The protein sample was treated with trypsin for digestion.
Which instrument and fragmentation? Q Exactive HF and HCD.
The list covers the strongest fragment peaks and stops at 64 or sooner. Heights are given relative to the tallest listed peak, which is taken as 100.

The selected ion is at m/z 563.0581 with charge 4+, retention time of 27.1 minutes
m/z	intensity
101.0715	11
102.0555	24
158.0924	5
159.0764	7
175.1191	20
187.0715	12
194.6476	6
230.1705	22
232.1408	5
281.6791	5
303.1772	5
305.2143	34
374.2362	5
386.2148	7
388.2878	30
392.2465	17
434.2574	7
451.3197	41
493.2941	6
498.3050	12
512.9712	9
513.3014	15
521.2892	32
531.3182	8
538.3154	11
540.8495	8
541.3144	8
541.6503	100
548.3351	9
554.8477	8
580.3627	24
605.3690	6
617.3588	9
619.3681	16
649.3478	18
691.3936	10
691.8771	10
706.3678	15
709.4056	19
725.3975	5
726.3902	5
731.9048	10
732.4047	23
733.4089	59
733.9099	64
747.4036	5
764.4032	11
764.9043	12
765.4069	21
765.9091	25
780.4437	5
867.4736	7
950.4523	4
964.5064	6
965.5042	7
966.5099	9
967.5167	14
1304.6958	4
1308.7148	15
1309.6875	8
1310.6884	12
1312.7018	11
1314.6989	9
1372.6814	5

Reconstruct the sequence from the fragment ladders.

Precursor (4+) at m/z 563.0581: neutral mass 2248.203 Da.

y ions read from the C-terminal end; the starting point is water plus a proton (19.018):
y1 451.3197: +432.3019 = K(+304.21)
y2 580.3627: +129.0430 = E
y3 709.4056: +129.0429 = E
y4 780.4437: +71.0381 = A
y5 867.4736: +87.0299 = S
From the last y ion to the whole peptide (MH+): 1381.74 = a gap that this step does not resolve

b ions, from the N-terminus, starting at a proton (1.007):
b1 392.2465: +391.2392 = S with the terminal +304.21
b2 521.2892: +129.0427 = E
b3 649.3478: +128.0586 = Q
b4 706.3678: +57.0200 = G

From b 706.3678, y 867.4736 and the neutral mass: 676.38 = a gap that this step does not resolve

From these steps alone: [TMTpro]-SEQG[gap 676.38]SAEEK[TMTpro].

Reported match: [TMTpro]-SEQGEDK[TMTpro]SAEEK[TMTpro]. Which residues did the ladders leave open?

676.38: EDK[TMTpro], 676.372 by calculation
Peptide mass: 2248.200 Da (calculated).

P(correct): 99%
Peak annotations: {"101.0715": "imm Q", "102.0555": "imm E", "281.6791": "y2-H2O 2+", "305.2143": "tag ion", "392.2465": "b1", "451.3197": "y1", "493.2941": "a2", "521.2892": "b2", "580.3627": "y2", "649.3478": "b3", "691.3936": "y3-H2O", "691.8771": "b7 2+", "706.3678": "b4", "709.4056": "y3", "726.3902": "b8-H2O 2+", "780.4437": "y4", "867.4736": "y5"}